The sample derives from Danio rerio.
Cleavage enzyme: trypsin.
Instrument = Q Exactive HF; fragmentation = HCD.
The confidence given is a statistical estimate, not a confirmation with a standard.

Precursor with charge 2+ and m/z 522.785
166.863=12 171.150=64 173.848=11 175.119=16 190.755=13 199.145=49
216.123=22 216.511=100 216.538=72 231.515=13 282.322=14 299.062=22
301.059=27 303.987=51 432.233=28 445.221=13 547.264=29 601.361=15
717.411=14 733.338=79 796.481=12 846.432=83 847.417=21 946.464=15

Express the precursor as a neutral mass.
Neutral mass = 2 × (m/z − 1.00728) = 1043.555 Da.

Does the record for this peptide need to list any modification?
No, nothing to report.

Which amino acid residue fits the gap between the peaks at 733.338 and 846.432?
Measured gap 113.094 versus residue mass 113.084: a match to leucine or isoleucine (L/I).

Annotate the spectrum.
y1 175.119 | y3 432.233 | y4 547.264 | y5 733.338 | y6 846.432 | b2 199.145 | a2 171.150

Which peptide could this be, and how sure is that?
VVIWDWAR
Reliability: firm, 99%

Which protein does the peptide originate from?
DDB1 and CUL4-associated factor 8 (dcaf8, F1QF18), residues 229 to 236.

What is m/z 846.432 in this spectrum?
The ion y6 accounts for m/z 846.432: the last 6 residues (IWDWAR), charge 1+.